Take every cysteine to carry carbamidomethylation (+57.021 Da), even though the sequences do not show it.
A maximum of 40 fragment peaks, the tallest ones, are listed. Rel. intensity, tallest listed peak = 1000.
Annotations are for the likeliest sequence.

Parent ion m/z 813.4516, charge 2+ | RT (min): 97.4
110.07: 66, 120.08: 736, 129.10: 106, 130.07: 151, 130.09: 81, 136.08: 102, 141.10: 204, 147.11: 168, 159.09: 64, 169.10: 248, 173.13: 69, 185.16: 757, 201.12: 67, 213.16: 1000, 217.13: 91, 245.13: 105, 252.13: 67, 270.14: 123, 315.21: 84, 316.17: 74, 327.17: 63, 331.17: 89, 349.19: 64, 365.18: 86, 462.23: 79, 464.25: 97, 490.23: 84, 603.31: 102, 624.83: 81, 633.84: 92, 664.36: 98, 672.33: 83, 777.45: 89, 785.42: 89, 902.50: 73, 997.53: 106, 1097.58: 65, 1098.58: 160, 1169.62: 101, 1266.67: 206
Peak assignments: 120.08 (immonium F) | 129.10 (y1-H2O) | 130.09 (y1-NH3) | 136.08 (immonium Y) | 141.10 (internal PA-CO) | 147.11 (y1) | 159.09 (immonium W) | 169.10 (internal PA) | 173.13 (internal LS-CO) | 185.16 (a2) | 201.12 (internal LS) | 213.16 (b2) | 217.13 (internal FP-CO) | 245.13 (internal FP) | 252.13 (internal PAT-H2O) | 270.14 (internal PAT) | 316.17 (internal FPA) | 327.17 (internal PATG) | 365.18 (y2) | 464.25 (y3) | 490.23 (internal PATGY) | 603.31 (internal PATGYL) | 624.83 (y11-H2O 2+) | 633.84 (y11 2+) | 664.36 (y5) | 777.45 (y6) | 997.53 (y8) | 1098.58 (y9) | 1169.62 (y10) | 1266.67 (y11)
Possible identities:
1. VLFPATGYLSIVW(+31.99)K: 90%
Mods: dioxidation on W13
Elemental formula: C80H120N16O20
Calculated mass: 1624.8865 Da
Mass error: +1.3 ppm
Share of listed intensity explained: 87%
Bond coverage: 10 of 13
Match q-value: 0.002
Taxon: Homo sapiens

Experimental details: The sample was sourced from Homo sapiens. Androgen-sensitive VCaP prostate cancer cells were stimulated with the synthetic androgen R1881 and treated with the AR antagonist darolutamide, and profiled by label-free proteomics at two time points. The study compares protein responses with transcript responses to androgen stimulation and AR inhibition. Proteins were cut into peptides with trypsin. Precursors were fragmented using HCD; instrument: Q Exactive Plus.